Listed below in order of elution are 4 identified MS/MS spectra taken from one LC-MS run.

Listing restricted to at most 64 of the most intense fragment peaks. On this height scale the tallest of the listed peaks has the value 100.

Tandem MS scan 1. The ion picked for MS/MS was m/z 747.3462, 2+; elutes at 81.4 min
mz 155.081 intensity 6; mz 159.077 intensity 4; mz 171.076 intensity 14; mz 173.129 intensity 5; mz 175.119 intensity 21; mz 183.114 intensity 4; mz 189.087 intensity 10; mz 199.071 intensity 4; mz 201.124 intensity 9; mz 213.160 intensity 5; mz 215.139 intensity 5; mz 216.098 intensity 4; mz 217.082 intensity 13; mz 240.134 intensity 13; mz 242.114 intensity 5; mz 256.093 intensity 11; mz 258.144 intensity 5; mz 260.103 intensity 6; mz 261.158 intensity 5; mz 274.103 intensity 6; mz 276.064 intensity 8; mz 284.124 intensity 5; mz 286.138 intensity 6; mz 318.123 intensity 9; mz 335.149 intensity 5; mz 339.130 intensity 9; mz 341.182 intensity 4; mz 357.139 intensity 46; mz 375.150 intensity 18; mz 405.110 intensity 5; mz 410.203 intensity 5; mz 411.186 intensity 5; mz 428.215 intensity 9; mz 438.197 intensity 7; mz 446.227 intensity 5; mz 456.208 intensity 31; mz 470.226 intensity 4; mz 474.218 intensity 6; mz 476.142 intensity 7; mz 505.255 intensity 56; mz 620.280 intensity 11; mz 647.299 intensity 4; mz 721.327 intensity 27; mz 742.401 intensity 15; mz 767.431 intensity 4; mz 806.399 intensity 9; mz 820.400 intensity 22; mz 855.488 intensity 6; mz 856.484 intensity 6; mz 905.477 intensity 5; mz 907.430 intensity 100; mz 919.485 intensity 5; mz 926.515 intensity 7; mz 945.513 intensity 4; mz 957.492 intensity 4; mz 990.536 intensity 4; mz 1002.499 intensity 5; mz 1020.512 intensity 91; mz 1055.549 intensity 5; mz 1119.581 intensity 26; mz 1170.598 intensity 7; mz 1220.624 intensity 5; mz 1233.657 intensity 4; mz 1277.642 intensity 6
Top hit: VC(cam)DEAIANWM(ox)LR (prob. 90%)
Error: -1.6 ppm; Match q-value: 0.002; From protein: Uncharacterized protein (Rmet_2240, Q1LL57)
Identified fragments:
mz 155.081 intensity 6 <unassigned>; mz 159.077 intensity 4 <unassigned>; mz 171.076 intensity 14 <unassigned>; mz 173.129 intensity 5 <unassigned>; mz 175.119 intensity 21 <y1>; mz 183.114 intensity 4 <unassigned>; mz 189.087 intensity 10 <unassigned>; mz 199.071 intensity 4 <unassigned>; mz 201.124 intensity 9 <unassigned>; mz 213.160 intensity 5 <unassigned>; mz 215.139 intensity 5 <unassigned>; mz 216.098 intensity 4 <unassigned>; mz 217.082 intensity 13 <unassigned>; mz 240.134 intensity 13 <unassigned>; mz 242.114 intensity 5 <unassigned>; mz 256.093 intensity 11 <unassigned>; mz 258.144 intensity 5 <unassigned>; mz 260.103 intensity 6 <b2>; mz 261.158 intensity 5 <unassigned>; mz 274.103 intensity 6 <unassigned>; mz 276.064 intensity 8 <unassigned>; mz 284.124 intensity 5 <unassigned>; mz 286.138 intensity 6 <unassigned>; mz 318.123 intensity 9 <unassigned>; mz 335.149 intensity 5 <unassigned>; mz 339.130 intensity 9 <unassigned>; mz 341.182 intensity 4 <unassigned>; mz 357.139 intensity 46 <unassigned>; mz 375.150 intensity 18 <unassigned>; mz 405.110 intensity 5 <unassigned>; mz 410.203 intensity 5 <unassigned>; mz 411.186 intensity 5 <unassigned>; mz 428.215 intensity 9 <unassigned>; mz 438.197 intensity 7 <unassigned>; mz 446.227 intensity 5 <unassigned>; mz 456.208 intensity 31 <unassigned>; mz 470.226 intensity 4 <unassigned>; mz 474.218 intensity 6 <unassigned>; mz 476.142 intensity 7 <unassigned>; mz 505.255 intensity 56 <unassigned>; mz 620.280 intensity 11 <unassigned>; mz 647.299 intensity 4 <unassigned>; mz 721.327 intensity 27 <unassigned>; mz 742.401 intensity 15 <y6-CH4SO>; mz 767.431 intensity 4 <unassigned>; mz 806.399 intensity 9 <y6>; mz 820.400 intensity 22 <unassigned>; mz 855.488 intensity 6 <y7-CH4SO>; mz 856.484 intensity 6 <y7-CH4SO 13C>; mz 905.477 intensity 5 <unassigned>; mz 907.430 intensity 100 <unassigned>; mz 919.485 intensity 5 <y7>; mz 926.515 intensity 7 <unassigned>; mz 945.513 intensity 4 <unassigned>; mz 957.492 intensity 4 <unassigned>; mz 990.536 intensity 4 <y8>; mz 1002.499 intensity 5 <unassigned>; mz 1020.512 intensity 91 <unassigned>; mz 1055.549 intensity 5 <unassigned>; mz 1119.581 intensity 26 <y9>; mz 1170.598 intensity 7 <y10-CH4SO>; mz 1220.624 intensity 5 <unassigned>; mz 1233.657 intensity 4 <unassigned>; mz 1277.642 intensity 6 <unassigned>

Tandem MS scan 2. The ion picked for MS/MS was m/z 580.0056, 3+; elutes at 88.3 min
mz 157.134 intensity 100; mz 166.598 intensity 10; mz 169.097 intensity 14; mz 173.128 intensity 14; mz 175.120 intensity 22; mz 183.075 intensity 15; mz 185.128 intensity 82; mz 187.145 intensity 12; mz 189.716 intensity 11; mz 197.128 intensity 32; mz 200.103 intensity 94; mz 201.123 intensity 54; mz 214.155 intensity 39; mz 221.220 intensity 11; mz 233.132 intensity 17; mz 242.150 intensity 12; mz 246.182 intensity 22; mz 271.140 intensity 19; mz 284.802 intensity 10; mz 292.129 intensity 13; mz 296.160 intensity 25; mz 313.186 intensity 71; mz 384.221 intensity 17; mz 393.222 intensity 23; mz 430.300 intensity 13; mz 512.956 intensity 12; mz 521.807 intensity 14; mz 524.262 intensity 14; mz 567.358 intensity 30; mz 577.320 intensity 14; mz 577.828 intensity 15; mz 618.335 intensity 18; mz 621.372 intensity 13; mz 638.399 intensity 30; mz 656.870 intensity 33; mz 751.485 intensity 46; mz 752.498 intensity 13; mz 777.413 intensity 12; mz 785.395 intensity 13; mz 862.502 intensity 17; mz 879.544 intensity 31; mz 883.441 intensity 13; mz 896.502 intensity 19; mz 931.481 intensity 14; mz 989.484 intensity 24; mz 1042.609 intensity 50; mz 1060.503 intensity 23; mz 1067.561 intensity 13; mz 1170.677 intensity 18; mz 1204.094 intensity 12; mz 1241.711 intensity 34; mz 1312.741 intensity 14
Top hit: IAQIAAQYQIAHALVK (prob. 99%)
Error: +0.7 ppm; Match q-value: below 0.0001; From protein: 2-aminoethylphosphonate--pyruvate transaminase (phnW, Q1LMD7)
Identified fragments:
mz 157.134 intensity 100 <a2>; mz 166.598 intensity 10 <unassigned>; mz 169.097 intensity 14 <unassigned>; mz 173.128 intensity 14 <unassigned>; mz 175.120 intensity 22 <unassigned>; mz 183.075 intensity 15 <unassigned>; mz 185.128 intensity 82 <b2>; mz 187.145 intensity 12 <unassigned>; mz 189.716 intensity 11 <unassigned>; mz 197.128 intensity 32 <unassigned>; mz 200.103 intensity 94 <int. AQ>; mz 201.123 intensity 54 <unassigned>; mz 214.155 intensity 39 <int. QI-CO>; mz 221.220 intensity 11 <unassigned>; mz 233.132 intensity 17 <unassigned>; mz 242.150 intensity 12 <int. QI>; mz 246.182 intensity 22 <y2>; mz 271.140 intensity 19 <int. AAQ>; mz 284.802 intensity 10 <unassigned>; mz 292.129 intensity 13 <int. QY>; mz 296.160 intensity 25 <b3-NH3>; mz 313.186 intensity 71 <b3>; mz 384.221 intensity 17 <unassigned>; mz 393.222 intensity 23 <int. IAHA>; mz 430.300 intensity 13 <y4>; mz 512.956 intensity 12 <unassigned>; mz 521.807 intensity 14 <y9++>; mz 524.262 intensity 14 <unassigned>; mz 567.358 intensity 30 <y5>; mz 577.320 intensity 14 <y10-NH3++>; mz 577.828 intensity 15 <unassigned>; mz 618.335 intensity 18 <unassigned>; mz 621.372 intensity 13 <y6-NH3>; mz 638.399 intensity 30 <y6>; mz 656.870 intensity 33 <y12++>; mz 751.485 intensity 46 <y7>; mz 752.498 intensity 13 <unassigned>; mz 777.413 intensity 12 <unassigned>; mz 785.395 intensity 13 <unassigned>; mz 862.502 intensity 17 <y8-NH3>; mz 879.544 intensity 31 <y8>; mz 883.441 intensity 13 <unassigned>; mz 896.502 intensity 19 <unassigned>; mz 931.481 intensity 14 <unassigned>; mz 989.484 intensity 24 <unassigned>; mz 1042.609 intensity 50 <y9>; mz 1060.503 intensity 23 <unassigned>; mz 1067.561 intensity 13 <unassigned>; mz 1170.677 intensity 18 <y10>; mz 1204.094 intensity 12 <unassigned>; mz 1241.711 intensity 34 <y11>; mz 1312.741 intensity 14 <y12>

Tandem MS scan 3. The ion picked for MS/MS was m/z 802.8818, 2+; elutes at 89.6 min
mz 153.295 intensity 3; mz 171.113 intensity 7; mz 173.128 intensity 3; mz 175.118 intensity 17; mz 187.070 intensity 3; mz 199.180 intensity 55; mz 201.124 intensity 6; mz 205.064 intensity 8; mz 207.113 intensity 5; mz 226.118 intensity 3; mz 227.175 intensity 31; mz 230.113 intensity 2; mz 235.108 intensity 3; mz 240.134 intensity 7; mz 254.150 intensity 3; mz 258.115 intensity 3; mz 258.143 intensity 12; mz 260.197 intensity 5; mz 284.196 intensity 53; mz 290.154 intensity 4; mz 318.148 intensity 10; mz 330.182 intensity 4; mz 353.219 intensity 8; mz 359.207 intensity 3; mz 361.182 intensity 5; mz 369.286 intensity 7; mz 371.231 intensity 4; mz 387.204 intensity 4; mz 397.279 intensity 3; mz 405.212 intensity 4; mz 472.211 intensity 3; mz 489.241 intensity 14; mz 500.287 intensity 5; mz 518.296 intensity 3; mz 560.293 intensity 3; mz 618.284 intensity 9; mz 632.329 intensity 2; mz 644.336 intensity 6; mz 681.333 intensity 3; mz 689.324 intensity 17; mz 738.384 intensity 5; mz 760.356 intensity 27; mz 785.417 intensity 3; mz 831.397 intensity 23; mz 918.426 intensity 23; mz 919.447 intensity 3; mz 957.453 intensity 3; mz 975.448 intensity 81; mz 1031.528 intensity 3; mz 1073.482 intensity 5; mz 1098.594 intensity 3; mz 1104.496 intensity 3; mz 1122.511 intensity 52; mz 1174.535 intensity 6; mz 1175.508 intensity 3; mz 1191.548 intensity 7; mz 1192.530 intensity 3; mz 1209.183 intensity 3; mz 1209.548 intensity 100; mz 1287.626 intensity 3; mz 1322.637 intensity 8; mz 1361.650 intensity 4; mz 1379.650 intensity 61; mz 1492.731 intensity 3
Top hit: M(ox)GLLTTTMSYDDIK (prob. 90%)
Error: +1.1 ppm; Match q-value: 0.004; From protein: Fused 3-hydroxybutyryl-CoA epimerase and delta(3)-cis-delta(2)-trans-enoyl-CoA isomerase and enoyl-CoA hydratase 3-hydroxyacyl-CoA dehydrogenase (fadB, Q1LM92)
Identified fragments:
mz 153.295 intensity 3 <unassigned>; mz 171.113 intensity 7 <unassigned>; mz 173.128 intensity 3 <unassigned>; mz 175.118 intensity 17 <unassigned>; mz 187.070 intensity 3 <unassigned>; mz 199.180 intensity 55 <unassigned>; mz 201.124 intensity 6 <unassigned>; mz 205.064 intensity 8 <b2>; mz 207.113 intensity 5 <unassigned>; mz 226.118 intensity 3 <unassigned>; mz 227.175 intensity 31 <unassigned>; mz 230.113 intensity 2 <unassigned>; mz 235.108 intensity 3 <unassigned>; mz 240.134 intensity 7 <unassigned>; mz 254.150 intensity 3 <b3-CH4SO>; mz 258.115 intensity 3 <unassigned>; mz 258.143 intensity 12 <unassigned>; mz 260.197 intensity 5 <y2>; mz 284.196 intensity 53 <unassigned>; mz 290.154 intensity 4 <a3>; mz 318.148 intensity 10 <b3>; mz 330.182 intensity 4 <unassigned>; mz 353.219 intensity 8 <unassigned>; mz 359.207 intensity 3 <unassigned>; mz 361.182 intensity 5 <unassigned>; mz 369.286 intensity 7 <unassigned>; mz 371.231 intensity 4 <unassigned>; mz 387.204 intensity 4 <unassigned>; mz 397.279 intensity 3 <unassigned>; mz 405.212 intensity 4 <unassigned>; mz 472.211 intensity 3 <unassigned>; mz 489.241 intensity 14 <unassigned>; mz 500.287 intensity 5 <unassigned>; mz 518.296 intensity 3 <unassigned>; mz 560.293 intensity 3 <unassigned>; mz 618.284 intensity 9 <unassigned>; mz 632.329 intensity 2 <unassigned>; mz 644.336 intensity 6 <unassigned>; mz 681.333 intensity 3 <unassigned>; mz 689.324 intensity 17 <unassigned>; mz 738.384 intensity 5 <unassigned>; mz 760.356 intensity 27 <unassigned>; mz 785.417 intensity 3 <unassigned>; mz 831.397 intensity 23 <unassigned>; mz 918.426 intensity 23 <unassigned>; mz 919.447 intensity 3 <unassigned>; mz 957.453 intensity 3 <unassigned>; mz 975.448 intensity 81 <unassigned>; mz 1031.528 intensity 3 <unassigned>; mz 1073.482 intensity 5 <y9>; mz 1098.594 intensity 3 <unassigned>; mz 1104.496 intensity 3 <unassigned>; mz 1122.511 intensity 52 <unassigned>; mz 1174.535 intensity 6 <y10>; mz 1175.508 intensity 3 <unassigned>; mz 1191.548 intensity 7 <unassigned>; mz 1192.530 intensity 3 <unassigned>; mz 1209.183 intensity 3 <unassigned>; mz 1209.548 intensity 100 <unassigned>; mz 1287.626 intensity 3 <unassigned>; mz 1322.637 intensity 8 <unassigned>; mz 1361.650 intensity 4 <unassigned>; mz 1379.650 intensity 61 <unassigned>; mz 1492.731 intensity 3 <unassigned>
Looks chimeric with: LIGLSFGSAAAEQGER [z=2] - 175.118 (y1), 227.175 (b2), 284.196 (b3), 361.182 (y3), 397.279 (b4), 489.241 (y4), 618.284 (y5), 689.324 (y6), 760.356 (y7), 831.397 (y8), 918.426 (y9), 975.448 (y10), 1122.511 (y11), 1209.548 (y12), 1322.637 (y13), 1379.650 (y14), 1492.731 (y15)

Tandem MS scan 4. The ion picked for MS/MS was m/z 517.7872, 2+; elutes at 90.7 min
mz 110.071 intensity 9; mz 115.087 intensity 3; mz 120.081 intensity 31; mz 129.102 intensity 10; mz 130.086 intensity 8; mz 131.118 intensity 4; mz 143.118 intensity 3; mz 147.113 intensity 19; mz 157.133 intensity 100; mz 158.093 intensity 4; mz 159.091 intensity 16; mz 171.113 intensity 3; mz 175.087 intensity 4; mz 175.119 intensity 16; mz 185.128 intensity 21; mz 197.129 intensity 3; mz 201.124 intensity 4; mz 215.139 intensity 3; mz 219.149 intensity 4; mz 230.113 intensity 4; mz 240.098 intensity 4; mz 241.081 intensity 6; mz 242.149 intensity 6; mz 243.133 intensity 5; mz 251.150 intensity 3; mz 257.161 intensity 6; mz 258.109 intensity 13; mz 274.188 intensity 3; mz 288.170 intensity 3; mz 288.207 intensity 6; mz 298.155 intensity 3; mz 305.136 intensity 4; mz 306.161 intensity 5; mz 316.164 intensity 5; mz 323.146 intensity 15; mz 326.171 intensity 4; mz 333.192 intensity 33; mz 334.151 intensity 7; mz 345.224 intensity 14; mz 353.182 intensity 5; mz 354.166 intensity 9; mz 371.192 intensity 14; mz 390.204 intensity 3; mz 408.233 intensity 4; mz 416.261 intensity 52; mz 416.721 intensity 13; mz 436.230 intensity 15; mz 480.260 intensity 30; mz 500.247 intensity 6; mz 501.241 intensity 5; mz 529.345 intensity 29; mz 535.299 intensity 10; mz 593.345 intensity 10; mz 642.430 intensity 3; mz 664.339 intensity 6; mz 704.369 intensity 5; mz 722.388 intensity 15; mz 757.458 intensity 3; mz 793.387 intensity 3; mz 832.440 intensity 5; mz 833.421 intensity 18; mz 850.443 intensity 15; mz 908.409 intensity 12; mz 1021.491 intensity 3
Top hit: ALQEIFWK (prob. 99%)
Error: +0.2 ppm; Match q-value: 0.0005; From protein: Periplasmic L-asparaginase II (ansB, Q1LN10)
Identified fragments:
mz 110.071 intensity 9 <unassigned>; mz 115.087 intensity 3 <unassigned>; mz 120.081 intensity 31 <imm(F)>; mz 129.102 intensity 10 <y1-H2O>; mz 130.086 intensity 8 <y1-NH3>; mz 131.118 intensity 4 <unassigned>; mz 143.118 intensity 3 <unassigned>; mz 147.113 intensity 19 <y1>; mz 157.133 intensity 100 <a2>; mz 158.093 intensity 4 <unassigned>; mz 159.091 intensity 16 <imm(W)>; mz 171.113 intensity 3 <unassigned>; mz 175.087 intensity 4 <unassigned>; mz 175.119 intensity 16 <unassigned>; mz 185.128 intensity 21 <b2>; mz 197.129 intensity 3 <unassigned>; mz 201.124 intensity 4 <unassigned>; mz 215.139 intensity 3 <int. EI-CO>; mz 219.149 intensity 4 <unassigned>; mz 230.113 intensity 4 <int. QE-CO>; mz 240.098 intensity 4 <int. QE-H2O>; mz 241.081 intensity 6 <unassigned>; mz 242.149 intensity 6 <int. LQ>; mz 243.133 intensity 5 <int. EI>; mz 251.150 intensity 3 <unassigned>; mz 257.161 intensity 6 <unassigned>; mz 258.109 intensity 13 <int. QE>; mz 274.188 intensity 3 <unassigned>; mz 288.170 intensity 3 <unassigned>; mz 288.207 intensity 6 <unassigned>; mz 298.155 intensity 3 <unassigned>; mz 305.136 intensity 4 <unassigned>; mz 306.161 intensity 5 <unassigned>; mz 316.164 intensity 5 <y2-NH3>; mz 323.146 intensity 15 <unassigned>; mz 326.171 intensity 4 <unassigned>; mz 333.192 intensity 33 <y2>; mz 334.151 intensity 7 <unassigned>; mz 345.224 intensity 14 <unassigned>; mz 353.182 intensity 5 <y5-NH3++>; mz 354.166 intensity 9 <unassigned>; mz 371.192 intensity 14 <int. LQE>; mz 390.204 intensity 3 <int. EIF>; mz 408.233 intensity 4 <unassigned>; mz 416.261 intensity 52 <unassigned>; mz 416.721 intensity 13 <y6-H2O++>; mz 436.230 intensity 15 <unassigned>; mz 480.260 intensity 30 <y3>; mz 500.247 intensity 6 <unassigned>; mz 501.241 intensity 5 <unassigned>; mz 529.345 intensity 29 <unassigned>; mz 535.299 intensity 10 <unassigned>; mz 593.345 intensity 10 <y4>; mz 642.430 intensity 3 <unassigned>; mz 664.339 intensity 6 <unassigned>; mz 704.369 intensity 5 <unassigned>; mz 722.388 intensity 15 <y5>; mz 757.458 intensity 3 <unassigned>; mz 793.387 intensity 3 <unassigned>; mz 832.440 intensity 5 <y6-H2O>; mz 833.421 intensity 18 <y6-NH3>; mz 850.443 intensity 15 <y6>; mz 908.409 intensity 12 <unassigned>; mz 1021.491 intensity 3 <unassigned>
Looks chimeric with: GQHLVEEDLLAAVR [z=3] - 175.119 (y1), 274.188 (y2), 323.146 (b3), 345.224 (y3), 416.261 (y4), 436.230 (b4), 529.345 (y5), 535.299 (b5), 642.430 (y6), 664.339 (b6), 757.458 (y7), 793.387 (b7), 908.409 (b8), 1021.491 (b9)

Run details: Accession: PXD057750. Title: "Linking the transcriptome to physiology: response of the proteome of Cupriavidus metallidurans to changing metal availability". The sample under study is from Cupriavidus metallidurans CH34. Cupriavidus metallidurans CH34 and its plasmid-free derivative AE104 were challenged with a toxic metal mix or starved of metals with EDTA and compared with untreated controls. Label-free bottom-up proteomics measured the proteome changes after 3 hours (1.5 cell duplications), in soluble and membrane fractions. The sample: medium: Tris-buffered mineral salt medium with sodium gluconate. The digest was prepared with trypsin. For these measurements the instrument was Orbitrap Exploris 480 and fragmentation was done by HCD.